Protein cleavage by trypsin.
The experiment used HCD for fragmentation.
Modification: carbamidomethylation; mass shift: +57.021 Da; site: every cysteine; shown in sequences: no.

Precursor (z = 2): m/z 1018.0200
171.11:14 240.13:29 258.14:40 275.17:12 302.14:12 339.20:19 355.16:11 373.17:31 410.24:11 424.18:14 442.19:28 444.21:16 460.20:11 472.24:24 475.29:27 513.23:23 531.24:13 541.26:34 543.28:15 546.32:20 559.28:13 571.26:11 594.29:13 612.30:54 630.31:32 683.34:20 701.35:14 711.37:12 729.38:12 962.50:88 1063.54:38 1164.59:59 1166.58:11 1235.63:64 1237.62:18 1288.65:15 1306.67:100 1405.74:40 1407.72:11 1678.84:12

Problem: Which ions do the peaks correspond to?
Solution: 275.17 y2 +QK, 475.29 y4 +TV, 546.32 y5 +A, 962.50 y9, 1063.54 y10 +T, 1164.59 y11 +T, 1235.63 y12 +A, 1306.67 y13 +A, 1405.74 y14 +V, 1678.84 y17 +DSA, 171.11 b2 +VA, 258.14 b3 +S, 472.24 b5 +VD, 559.28 b6 +S, 630.31 b7 +A, 729.38 b8 +V, 1288.65 y13-H2O, 240.13 b3-H2O, 339.20 b4-H2O, 541.26 b6-H2O, 612.30 b7-H2O, 711.37 b8-H2O, 302.14 internal-SVD, 373.17 internal-ASVD

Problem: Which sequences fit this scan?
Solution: VASVDSAVAATTPTSMATVQK
Confidence: 99%

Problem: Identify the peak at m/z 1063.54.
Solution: It is y10 at m/z 1063.54: the last 10 residues (TPTSMATVQK), charge 1+.